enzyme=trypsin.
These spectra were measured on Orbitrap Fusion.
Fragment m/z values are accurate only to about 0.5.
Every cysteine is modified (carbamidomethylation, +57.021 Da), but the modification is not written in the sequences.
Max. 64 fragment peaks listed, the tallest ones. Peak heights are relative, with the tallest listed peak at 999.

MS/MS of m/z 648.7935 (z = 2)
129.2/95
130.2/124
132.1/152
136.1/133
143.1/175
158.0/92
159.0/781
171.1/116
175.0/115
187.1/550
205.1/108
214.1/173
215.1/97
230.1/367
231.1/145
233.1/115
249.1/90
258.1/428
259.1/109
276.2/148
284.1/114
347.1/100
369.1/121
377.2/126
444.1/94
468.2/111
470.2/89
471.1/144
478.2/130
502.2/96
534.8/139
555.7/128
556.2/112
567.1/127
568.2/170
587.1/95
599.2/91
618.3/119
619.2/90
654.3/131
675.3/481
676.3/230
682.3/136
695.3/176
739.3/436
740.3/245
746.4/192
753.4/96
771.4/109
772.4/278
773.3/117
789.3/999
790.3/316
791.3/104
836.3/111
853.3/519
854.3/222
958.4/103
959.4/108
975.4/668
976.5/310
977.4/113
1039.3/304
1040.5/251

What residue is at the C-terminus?
R, that is, arginine.

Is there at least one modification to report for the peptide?
Yes; oxidation on M7.

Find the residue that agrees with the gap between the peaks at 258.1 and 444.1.
A difference of 186.0 is observed; it matches tryptophan (W), residue mass 186.1.

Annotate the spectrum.
175.0 [y1], 276.2 [y2], 377.2 [y3], 478.2 [y4], 682.3 [y6], 739.3 [y7], 853.3 [y8], 1039.3 [y9], 258.1 [b2], 444.1 [b3], 158.0 [y1-NH3], 836.3 [y8-NH3], 654.3 [b6-H2O], 230.1 [a2], 159.0 [immonium W], 740.3 [y7 M+1], 854.3 [y8 M+1], 1040.5 [y9 M+1]

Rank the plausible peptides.
  AWWNGGM(ox)TTTR (firm)

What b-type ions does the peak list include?
b2 and b3.

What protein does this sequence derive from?
peptidylprolyl isomerase (Tery_1312, Q116D7), residues 35 to 45.

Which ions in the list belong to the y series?
y1, y2, y3, y4, y6, y7, y8 and y9.

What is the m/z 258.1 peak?
The peak at m/z 258.1 is b2: the first 2 residues (AW), charge 1+.